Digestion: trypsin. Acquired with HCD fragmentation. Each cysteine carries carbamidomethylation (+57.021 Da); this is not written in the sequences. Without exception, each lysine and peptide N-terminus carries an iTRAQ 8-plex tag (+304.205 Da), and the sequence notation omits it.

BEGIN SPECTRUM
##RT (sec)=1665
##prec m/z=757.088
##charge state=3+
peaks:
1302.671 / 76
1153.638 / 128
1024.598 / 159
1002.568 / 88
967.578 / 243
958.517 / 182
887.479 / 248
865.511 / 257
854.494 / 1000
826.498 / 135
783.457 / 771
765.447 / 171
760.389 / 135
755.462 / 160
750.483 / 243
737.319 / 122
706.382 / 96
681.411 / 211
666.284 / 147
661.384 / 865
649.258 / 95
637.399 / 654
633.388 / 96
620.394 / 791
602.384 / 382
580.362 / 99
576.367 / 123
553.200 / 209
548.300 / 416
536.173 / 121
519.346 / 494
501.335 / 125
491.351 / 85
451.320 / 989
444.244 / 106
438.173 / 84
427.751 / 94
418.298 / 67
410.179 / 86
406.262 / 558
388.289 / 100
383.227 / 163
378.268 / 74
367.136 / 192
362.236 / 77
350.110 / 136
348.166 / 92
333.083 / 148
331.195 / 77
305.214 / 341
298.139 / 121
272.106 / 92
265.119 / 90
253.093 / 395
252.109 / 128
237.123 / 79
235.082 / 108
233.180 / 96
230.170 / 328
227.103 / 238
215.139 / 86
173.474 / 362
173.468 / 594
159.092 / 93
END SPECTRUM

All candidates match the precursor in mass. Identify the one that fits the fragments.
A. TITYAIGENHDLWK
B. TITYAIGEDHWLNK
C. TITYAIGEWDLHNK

It's A: TITYAIGENHDLWK. Matched b and y ions by option: 15 for A, 10 for B and 10 for C.

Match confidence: 99%
Interpreted peaks: 451.320 (y1); 637.399 (y2); 750.483 (y3); 865.511 (y4); 1002.568 (y5); 1302.671 (y8); 406.262 (b1); 519.346 (b2); 620.394 (b3); 783.457 (b4); 854.494 (b5); 967.578 (b6); 1024.598 (b7); 1153.638 (b8); 760.389 (b11(2+)); 501.335 (b2-H2O); 602.384 (b3-H2O); 765.447 (b4-H2O); 378.268 (a1); 491.351 (a2); 755.462 (a4); 826.498 (a5); 215.139 (internal IT); 237.123 (internal TY-CO); 252.109 (internal NH); 253.093 (internal HD); 265.119 (internal TY); 367.136 (internal NHD); 438.173 (internal GENH); 159.092 (immonium W); 305.214 (whole tag)